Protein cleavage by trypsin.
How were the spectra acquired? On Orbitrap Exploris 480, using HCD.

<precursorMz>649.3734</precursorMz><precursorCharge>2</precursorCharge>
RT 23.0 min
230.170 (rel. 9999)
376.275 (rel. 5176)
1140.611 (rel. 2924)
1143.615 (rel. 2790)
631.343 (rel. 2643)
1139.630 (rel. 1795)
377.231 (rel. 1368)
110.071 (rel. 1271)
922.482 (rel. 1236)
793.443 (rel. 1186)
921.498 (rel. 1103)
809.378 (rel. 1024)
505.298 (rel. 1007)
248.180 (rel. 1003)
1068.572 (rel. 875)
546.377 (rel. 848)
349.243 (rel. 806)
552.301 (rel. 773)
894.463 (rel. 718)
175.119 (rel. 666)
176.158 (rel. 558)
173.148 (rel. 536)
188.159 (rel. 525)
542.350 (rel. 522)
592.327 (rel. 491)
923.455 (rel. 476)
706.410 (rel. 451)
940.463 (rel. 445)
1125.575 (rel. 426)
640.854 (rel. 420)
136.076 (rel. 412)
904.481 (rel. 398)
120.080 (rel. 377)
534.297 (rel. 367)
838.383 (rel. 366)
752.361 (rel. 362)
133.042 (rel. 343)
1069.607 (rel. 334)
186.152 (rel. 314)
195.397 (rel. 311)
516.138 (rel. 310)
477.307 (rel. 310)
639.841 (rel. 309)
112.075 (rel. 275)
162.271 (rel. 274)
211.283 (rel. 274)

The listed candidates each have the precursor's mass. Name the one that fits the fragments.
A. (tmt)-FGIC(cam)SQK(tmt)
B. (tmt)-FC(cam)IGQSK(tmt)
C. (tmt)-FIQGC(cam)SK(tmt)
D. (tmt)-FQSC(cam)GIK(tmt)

Option D. Series b and y, matched ions: 3 for A, 3 for B, 3 for C and 9 for D.

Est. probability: 99%
Peak labels:
intact tag: 230.17
y1: 376.28
y5: 793.44
y6: 921.50
b5: 809.38
b2: 505.30
y3: 546.38
a1: 349.24
b3: 592.33
y4: 706.41
precursor-NH3²⁺: 640.85
y6-NH3: 904.48
F immonium: 120.08
b4: 752.36
C(cam) immonium: 133.04
a2: 477.31